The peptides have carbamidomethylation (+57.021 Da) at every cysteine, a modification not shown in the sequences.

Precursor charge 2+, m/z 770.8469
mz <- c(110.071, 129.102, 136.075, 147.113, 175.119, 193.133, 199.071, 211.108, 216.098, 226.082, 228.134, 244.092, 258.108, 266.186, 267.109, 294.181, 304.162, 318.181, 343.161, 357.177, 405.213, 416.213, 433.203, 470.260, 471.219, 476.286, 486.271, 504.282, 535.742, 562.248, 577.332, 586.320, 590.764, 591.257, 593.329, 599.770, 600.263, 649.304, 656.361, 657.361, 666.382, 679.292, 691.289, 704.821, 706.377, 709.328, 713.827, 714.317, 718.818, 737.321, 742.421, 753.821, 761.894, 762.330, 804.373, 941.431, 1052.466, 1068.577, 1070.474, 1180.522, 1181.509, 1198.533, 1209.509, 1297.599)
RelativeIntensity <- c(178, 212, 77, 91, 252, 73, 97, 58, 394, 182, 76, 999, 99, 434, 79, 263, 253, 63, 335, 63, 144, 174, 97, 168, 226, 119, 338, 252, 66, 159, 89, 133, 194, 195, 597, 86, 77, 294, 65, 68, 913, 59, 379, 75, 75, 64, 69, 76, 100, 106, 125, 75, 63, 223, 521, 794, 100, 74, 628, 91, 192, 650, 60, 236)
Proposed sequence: NEVQEHLEEEER - very high, 99%
Chemical formula: C62H97N19O27 | Calculated mass: 1539.6801 Da | Precursor error: -0.6 ppm | Share of listed intensity explained: 62% | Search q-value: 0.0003 | Protein: Clusterin-like protein 1 (CLUL1, Q3ZRW9) | Position in protein: 92-103 | Organism: Bos taurus | Neutral mass: 1539.679 Da | Cleavage: one end was not made by the enzyme | Order taken from the database: none
Peaks accounted for: 110.071: Imm-H, 175.119: y1, 216.098: a2, 226.082: b2-H2O, 228.134: VQ internal, 244.092: b2, 258.108: QE internal, 267.109: EH internal, 304.162: y2, 343.161: b3, 357.177: EVQ internal, 433.203: y3, 471.219: b4, 535.742: y8^2+, 562.248: y4, 590.764: y9-H2O^2+, 591.257: y9-NH3^2+, 599.770: y9^2+, 600.263: b5, 649.304: y10^2+, 691.289: y5, 704.821: y11-H2O^2+, 709.328: a6, 713.827: y11^2+, 737.321: b6, 762.330: p-NH3^2+, 804.373: y6, 941.431: y7, 1052.466: y8-H2O, 1070.474: y8, 1180.522: y9-H2O, 1181.509: y9-NH3, 1198.533: y9, 1297.599: y10

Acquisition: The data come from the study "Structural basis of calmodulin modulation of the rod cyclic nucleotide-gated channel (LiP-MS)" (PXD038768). The biological material was derived from Bos taurus. The sample: material: rod outer segment membranes. Peptides were produced with trypsin as the protease. Fragmentation was carried out by HCD, with Orbitrap Exploris 480 as the instrument.